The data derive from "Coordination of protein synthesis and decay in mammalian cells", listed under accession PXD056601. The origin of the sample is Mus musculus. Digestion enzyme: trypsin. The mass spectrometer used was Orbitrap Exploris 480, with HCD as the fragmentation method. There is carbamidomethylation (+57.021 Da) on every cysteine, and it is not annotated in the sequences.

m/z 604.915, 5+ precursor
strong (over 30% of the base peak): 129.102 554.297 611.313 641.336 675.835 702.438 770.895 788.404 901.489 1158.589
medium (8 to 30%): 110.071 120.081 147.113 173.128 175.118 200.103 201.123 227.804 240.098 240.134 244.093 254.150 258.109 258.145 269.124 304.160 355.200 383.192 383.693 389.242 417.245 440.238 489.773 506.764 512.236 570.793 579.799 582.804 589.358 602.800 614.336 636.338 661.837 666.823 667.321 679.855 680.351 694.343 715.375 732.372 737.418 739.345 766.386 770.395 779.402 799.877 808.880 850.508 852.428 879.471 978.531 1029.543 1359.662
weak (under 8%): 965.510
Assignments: {"y1 +R": 175.118, "y2 +E": 304.160, "y3 +L": 417.245, "y4 +H": 554.297, "y5 +S": 641.336, "y6 +F": 788.404, "y7 +I": 901.489, "y8 +Q": 1029.543, "y9 +E": 1158.589, "y9²⁺": 579.799, "y10²⁺ +I": 636.338, "y11²⁺ +S": 679.855, "y12²⁺ +A": 715.375, "y13²⁺ +Q": 779.402, "b7": 766.386, "b7²⁺": 383.693, "b8 +L": 879.471, "b8²⁺": 440.238, "b9 +V": 978.531, "b9²⁺": 489.773, "b11²⁺ +EN": 611.313, "b12²⁺ +E": 675.835, "b13²⁺ +I": 732.372, "y6-H2O": 770.395, "y8-NH3²⁺": 506.764, "y9-H2O²⁺": 570.793, "y13-NH3²⁺": 770.895, "b11-NH3²⁺": 602.800, "b12-H2O²⁺": 666.823, "b12-NH3²⁺": 667.321, "internal SI-CO": 173.128, "internal QA": 200.103, "internal SI": 201.123, "internal EQ-H2O": 240.098, "internal EN": 244.093, "internal EQ": 258.109, "immonium H": 110.071, "immonium F": 120.081, "y11²⁺ 13C": 680.351}
Match: ADKQSVHLVENEIQASIEQIFSHLER [very strong]
PTMs: none
Monoisotopic mass: 3019.5363 Da
Intensity explained: 70%
Backbone bonds with an ion: 18 of 25
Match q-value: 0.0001
Source protein: Golgi SNAP receptor complex member 2 (Gosr2, O35166)
Protein positions: 25-50
Organism: Mus musculus
Measured neutral mass: 3019.539 Da
Order taken from the database: A1-H7, E10-N11